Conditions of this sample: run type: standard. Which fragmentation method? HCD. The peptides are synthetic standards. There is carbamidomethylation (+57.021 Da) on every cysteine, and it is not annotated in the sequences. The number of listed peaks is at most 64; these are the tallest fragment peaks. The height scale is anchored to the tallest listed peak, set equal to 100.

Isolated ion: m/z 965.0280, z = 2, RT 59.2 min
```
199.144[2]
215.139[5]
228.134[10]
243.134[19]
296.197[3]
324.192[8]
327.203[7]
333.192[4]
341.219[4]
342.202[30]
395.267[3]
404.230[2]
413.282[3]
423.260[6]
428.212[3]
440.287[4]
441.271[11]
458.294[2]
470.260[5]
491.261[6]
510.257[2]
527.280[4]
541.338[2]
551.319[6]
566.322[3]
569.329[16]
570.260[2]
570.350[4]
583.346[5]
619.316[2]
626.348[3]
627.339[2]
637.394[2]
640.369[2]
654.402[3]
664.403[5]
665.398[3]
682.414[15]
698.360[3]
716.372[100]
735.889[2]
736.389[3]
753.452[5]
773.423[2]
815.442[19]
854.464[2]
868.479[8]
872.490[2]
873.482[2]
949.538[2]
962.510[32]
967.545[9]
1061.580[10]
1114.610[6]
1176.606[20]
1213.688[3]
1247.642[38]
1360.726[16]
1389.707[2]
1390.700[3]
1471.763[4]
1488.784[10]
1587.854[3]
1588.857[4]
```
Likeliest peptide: ELVVQIADVFVPGASAWK (prob. 99%)
PTMs: none
Chemical formula: C91H141N21O25
Theoretical neutral mass: 1928.0407 Da
Bonds covered: 14 of 17
Observed mass: 1928.041 Da
Labelled peaks: y2 (333.192); y3 (404.230); y4 (491.261); y6 (619.316); y7 (716.372); y8 (815.442); y9 (962.510); y10 (1061.580); y11 (1176.606); y12 (1247.642); y13 (1360.726); y14 (1488.784); y15 (1587.854); b2 (243.134); b3 (342.202); b4 (441.271); b5 (569.329); b6 (682.414); b7 (753.452); b8 (868.479); b9 (967.545); b10 (1114.610); b11 (1213.688); y7-H2O (698.360); y14-NH3 (1471.763); y14-H2O++ (735.889); y14-NH3++ (736.389); b3-H2O (324.192); b4-H2O (423.260); b5-H2O (551.319); b6-H2O (664.403); b9-H2O (949.538); a2 (215.139); a5 (541.338); VV internal (199.144); VQ internal (228.134); VVQ internal (327.203); VQI internal (341.219); QIAD internal (428.212); LVVQ internal (440.287); y15 M+1 (1588.857)